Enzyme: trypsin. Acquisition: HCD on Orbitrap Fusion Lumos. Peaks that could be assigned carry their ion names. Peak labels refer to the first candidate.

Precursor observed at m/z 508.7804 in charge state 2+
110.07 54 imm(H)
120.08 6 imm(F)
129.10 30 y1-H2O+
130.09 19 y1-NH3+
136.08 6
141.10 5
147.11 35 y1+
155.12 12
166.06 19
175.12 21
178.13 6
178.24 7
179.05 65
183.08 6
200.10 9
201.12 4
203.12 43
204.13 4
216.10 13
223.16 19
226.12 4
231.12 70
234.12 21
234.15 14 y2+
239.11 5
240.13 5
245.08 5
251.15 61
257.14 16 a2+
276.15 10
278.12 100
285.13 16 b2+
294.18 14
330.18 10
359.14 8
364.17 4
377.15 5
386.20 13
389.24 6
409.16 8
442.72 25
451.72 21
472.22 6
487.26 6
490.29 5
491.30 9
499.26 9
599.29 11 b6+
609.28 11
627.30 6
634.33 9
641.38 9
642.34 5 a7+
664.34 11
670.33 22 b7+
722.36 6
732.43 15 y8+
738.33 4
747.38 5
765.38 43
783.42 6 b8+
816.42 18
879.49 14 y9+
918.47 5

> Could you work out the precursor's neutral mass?
By the relation M = (m/z − 1.00728) × 2, M is 1015.546 Da.

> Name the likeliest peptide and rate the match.
HFGSVAAISK (firm, 99%)

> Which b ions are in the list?
b2, b6, b7 and b8.

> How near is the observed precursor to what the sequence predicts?
Calculated m/z 508.7798 implies an error of +1.1 ppm.

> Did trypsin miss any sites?
None.

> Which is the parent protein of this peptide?
UvrABC system protein C (uvrC, Q2RLU8), residues 567 to 576 (shared; other genes: 1).